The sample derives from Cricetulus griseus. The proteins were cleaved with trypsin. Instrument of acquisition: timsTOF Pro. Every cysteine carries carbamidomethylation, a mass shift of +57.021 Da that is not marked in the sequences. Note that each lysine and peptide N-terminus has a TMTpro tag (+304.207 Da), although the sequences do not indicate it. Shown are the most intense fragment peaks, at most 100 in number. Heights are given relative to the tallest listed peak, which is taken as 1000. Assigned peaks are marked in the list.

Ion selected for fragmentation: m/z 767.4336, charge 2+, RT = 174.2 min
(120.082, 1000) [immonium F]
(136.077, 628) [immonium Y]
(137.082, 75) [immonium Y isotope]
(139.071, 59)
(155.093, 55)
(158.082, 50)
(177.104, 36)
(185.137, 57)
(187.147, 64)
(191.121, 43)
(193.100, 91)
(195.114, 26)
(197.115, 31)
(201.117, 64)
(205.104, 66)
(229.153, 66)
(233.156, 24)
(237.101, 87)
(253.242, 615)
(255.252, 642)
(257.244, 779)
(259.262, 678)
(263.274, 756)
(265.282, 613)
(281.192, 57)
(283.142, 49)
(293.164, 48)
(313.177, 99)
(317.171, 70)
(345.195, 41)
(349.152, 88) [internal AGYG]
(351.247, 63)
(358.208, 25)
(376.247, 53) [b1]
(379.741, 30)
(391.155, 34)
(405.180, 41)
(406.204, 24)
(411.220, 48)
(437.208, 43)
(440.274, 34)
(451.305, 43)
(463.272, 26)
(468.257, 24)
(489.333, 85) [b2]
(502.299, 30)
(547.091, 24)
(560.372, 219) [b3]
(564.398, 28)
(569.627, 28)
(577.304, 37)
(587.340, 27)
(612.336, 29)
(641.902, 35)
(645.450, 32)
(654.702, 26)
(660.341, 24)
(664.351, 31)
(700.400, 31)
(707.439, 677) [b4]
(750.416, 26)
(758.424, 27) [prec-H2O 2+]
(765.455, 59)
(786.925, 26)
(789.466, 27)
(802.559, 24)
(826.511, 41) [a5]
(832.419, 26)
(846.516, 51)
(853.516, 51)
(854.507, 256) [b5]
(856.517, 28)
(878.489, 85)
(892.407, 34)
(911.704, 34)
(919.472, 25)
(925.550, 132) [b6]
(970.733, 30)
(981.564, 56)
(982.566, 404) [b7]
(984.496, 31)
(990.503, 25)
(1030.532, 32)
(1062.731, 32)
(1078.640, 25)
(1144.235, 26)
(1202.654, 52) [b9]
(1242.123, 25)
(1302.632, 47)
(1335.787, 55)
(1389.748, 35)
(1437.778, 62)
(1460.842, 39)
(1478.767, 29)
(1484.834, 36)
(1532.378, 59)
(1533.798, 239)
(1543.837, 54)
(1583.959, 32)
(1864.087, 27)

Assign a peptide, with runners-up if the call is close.
ALAFFAGYGVTL
ID confidence: 99%
Alternatives: nothing close

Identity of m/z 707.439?
The ion b4 accounts for m/z 707.439: the first 4 residues (ALAF), charge 1+.

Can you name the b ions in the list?
b1, b2, b3, b4, b5, b6, b7 and b9.

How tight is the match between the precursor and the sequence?
Calculated m/z 767.4355 implies an error of -2.4 ppm.

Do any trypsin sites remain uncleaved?
Count: 0.